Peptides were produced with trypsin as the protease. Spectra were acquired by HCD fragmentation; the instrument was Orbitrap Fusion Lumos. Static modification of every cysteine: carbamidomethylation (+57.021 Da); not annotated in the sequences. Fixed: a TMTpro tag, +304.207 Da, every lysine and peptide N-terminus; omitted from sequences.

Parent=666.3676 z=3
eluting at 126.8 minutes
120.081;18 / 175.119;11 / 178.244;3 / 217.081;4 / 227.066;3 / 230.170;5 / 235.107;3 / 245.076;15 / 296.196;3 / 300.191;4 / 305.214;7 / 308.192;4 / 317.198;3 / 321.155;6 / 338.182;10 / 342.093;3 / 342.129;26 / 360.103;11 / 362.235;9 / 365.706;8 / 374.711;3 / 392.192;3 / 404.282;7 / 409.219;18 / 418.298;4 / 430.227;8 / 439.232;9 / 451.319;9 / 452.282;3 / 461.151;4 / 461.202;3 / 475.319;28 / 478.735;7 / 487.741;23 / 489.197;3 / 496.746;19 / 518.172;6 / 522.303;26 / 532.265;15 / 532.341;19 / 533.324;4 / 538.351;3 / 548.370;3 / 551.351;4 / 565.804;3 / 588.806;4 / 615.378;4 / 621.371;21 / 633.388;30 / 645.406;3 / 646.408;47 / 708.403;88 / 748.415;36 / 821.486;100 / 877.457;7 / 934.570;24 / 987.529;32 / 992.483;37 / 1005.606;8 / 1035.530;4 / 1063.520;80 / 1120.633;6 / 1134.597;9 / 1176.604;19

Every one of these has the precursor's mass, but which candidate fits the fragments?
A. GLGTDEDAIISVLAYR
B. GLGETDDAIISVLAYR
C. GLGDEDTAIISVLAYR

A fits best. Matched b and y fragment ions: 19 for A, 17 for B and 15 for C.

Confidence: confident, 99%
Annotated peaks: 175.119 -> y1; 217.081 -> internal TD; 227.066 -> internal DE-H2O; 235.107 -> internal AY; 245.076 -> internal DE; 300.191 -> internal ISV; 305.214 -> intact tag; 321.155 -> y2-NH3; 338.182 -> y2; 342.093 -> internal DED-H2O; 360.103 -> internal DED; 362.235 -> b1; 392.192 -> y3-NH3; 409.219 -> y3; 461.151 -> internal TDED; 475.319 -> b2; 522.303 -> y4; 532.341 -> b3; 615.378 -> b4-H2O; 621.371 -> y5; 633.388 -> b4; 708.403 -> y6; 748.415 -> b5; 821.486 -> y7; 877.457 -> b6; 934.570 -> y8; 992.483 -> b7; 1005.606 -> y9; 1035.530 -> a8; 1063.520 -> b8; 1120.633 -> y10; 1176.604 -> b9